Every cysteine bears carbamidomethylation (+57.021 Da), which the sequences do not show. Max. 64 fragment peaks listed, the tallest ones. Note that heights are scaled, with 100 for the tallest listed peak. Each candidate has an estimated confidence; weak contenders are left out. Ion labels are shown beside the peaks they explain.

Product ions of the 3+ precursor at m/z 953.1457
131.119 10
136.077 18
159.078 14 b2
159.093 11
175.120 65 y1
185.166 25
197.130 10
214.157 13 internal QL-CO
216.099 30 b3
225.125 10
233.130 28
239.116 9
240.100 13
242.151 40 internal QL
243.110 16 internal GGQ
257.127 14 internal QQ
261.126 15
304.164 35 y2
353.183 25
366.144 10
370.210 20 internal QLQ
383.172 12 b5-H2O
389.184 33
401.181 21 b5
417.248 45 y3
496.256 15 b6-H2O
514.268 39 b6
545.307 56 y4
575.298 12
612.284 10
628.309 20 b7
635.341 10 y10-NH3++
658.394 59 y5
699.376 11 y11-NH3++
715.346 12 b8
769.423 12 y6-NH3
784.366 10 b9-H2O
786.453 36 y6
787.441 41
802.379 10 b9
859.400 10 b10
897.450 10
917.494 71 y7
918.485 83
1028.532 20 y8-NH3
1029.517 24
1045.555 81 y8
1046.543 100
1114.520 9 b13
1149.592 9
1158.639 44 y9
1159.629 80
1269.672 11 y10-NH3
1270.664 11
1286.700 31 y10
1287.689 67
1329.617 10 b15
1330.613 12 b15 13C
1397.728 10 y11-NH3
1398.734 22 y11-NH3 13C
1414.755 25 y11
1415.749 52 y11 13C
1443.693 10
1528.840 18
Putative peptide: SAGGQLNSSGPSASQLQQLQMQLQLER selected as M+1
Confidence in the match: 35%
Other contenders: SAGGQLNSSGPSASQLQQ(+0.98)LQMQLQLER (prob. 20%); SAGGQLNSSGPSASQLQQLQ(+0.98)MQLQLER (prob. 15%); SAGGQLNSSGPSASQLQ(+0.98)QLQMQLQLER (prob. 10%); something else (prob. 20%)

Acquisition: For digestion, trypsin was used. Spectra were acquired by HCD fragmentation; the instrument was Orbitrap Exploris 480.